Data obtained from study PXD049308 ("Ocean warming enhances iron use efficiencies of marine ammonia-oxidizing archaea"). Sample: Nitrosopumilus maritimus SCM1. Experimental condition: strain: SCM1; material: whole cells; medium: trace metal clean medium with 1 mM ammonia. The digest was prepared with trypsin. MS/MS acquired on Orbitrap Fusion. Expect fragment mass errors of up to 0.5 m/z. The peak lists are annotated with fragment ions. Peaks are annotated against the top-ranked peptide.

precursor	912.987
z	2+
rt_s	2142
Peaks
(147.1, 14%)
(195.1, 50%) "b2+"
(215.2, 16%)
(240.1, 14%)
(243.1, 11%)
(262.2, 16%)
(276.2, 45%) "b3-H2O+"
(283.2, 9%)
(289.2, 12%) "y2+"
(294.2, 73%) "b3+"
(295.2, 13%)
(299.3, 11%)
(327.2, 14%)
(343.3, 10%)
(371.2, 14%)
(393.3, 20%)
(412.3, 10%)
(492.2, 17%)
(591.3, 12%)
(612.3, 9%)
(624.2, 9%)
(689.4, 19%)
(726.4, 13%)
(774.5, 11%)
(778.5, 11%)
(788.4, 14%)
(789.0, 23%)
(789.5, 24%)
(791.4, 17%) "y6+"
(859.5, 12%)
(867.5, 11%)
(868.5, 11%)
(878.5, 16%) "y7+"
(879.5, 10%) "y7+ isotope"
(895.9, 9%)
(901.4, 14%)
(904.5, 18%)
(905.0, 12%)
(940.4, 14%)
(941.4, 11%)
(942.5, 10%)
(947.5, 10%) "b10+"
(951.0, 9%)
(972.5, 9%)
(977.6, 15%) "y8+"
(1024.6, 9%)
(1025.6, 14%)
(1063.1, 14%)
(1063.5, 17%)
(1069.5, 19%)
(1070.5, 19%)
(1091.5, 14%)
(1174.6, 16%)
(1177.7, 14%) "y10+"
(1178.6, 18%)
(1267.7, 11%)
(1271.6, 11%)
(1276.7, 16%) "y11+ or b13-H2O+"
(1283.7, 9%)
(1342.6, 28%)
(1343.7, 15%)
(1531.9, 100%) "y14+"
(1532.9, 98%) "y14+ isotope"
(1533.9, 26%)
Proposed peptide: HGVPSAVSLVSPYLENR
Assignment confidence: near certain, 99%
Mods: none; Elemental formula: C81H129N23O25; Theoretical neutral mass: 1823.9530 Da; Explained intensity: 40%; Bond coverage: 7 of 16; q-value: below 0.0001; Protein: Adenylyl-sulfate kinase (Nmar_0023, A9A514); Position in protein: 77-93; Measured neutral mass: 1823.959 Da